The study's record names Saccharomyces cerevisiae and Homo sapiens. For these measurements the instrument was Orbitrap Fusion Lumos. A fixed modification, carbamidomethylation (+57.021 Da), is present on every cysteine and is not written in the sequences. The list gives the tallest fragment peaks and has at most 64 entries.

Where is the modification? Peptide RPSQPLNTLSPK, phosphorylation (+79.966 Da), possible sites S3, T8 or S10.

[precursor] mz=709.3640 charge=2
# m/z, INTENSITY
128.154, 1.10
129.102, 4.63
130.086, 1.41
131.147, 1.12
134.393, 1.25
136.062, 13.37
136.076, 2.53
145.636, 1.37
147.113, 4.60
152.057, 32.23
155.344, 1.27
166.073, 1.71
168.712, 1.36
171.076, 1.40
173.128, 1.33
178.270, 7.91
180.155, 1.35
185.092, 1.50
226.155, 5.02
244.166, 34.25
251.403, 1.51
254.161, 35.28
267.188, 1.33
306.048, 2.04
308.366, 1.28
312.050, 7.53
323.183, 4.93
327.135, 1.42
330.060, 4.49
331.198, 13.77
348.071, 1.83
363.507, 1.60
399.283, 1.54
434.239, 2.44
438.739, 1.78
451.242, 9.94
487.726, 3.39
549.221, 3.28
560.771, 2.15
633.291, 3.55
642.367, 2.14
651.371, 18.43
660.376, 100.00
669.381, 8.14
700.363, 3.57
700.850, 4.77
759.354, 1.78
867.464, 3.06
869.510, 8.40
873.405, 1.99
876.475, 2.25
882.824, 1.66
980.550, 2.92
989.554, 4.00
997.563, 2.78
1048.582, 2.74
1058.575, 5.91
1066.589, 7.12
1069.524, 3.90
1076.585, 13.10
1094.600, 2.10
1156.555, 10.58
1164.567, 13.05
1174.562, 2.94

S3 accounts for b4 at 549.221, y8 at 869.510 and y9 at 997.563, which T8 cannot do. Compatible with b8 2+ at 487.726, b4 at 549.221 and y8 at 869.510: S3. Not compatible: S10. The answer is S3, corresponding to RPS[+79.9663]QPLNTLSPK.

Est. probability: 0.99
Peak labels:
| m/z | ion |
|---|---|
| 660.376 | prec-H3PO4 2+ |
| 254.161 | b2 |
| 244.166 | y2 |
| 331.198 | y3 |
| 1076.585 | b10-H3PO4 |
| 1164.567 | y10 |
| 1156.555 | b10-H2O |
| 451.242 | b4-H3PO4 |
| 869.510 | y8 |
| 1066.589 | y10-H3PO4 |
| 226.155 | y2-H2O |
| 323.183 | b3-H3PO4 |
| 700.850 | prec-NH3 2+ |
| 129.102 | y1-H2O |
| 147.113 | y1 |
| 989.554 | b9-H3PO4 |
| 1069.524 | b9-H2O |
| 700.363 | prec-H2O 2+ |
| 487.726 | b8 2+ |
| 549.221 | b4 |
| 1174.562 | b10 |
| 980.550 | y9-NH3 |
| 997.563 | y9 |
| 876.475 | b8-H3PO4 |
| 873.405 | b7 |
| 438.739 | b8-H3PO4 2+ |
| 759.354 | b6 |
| 185.092 | int(SP) |
| 130.086 | y1-NH3 |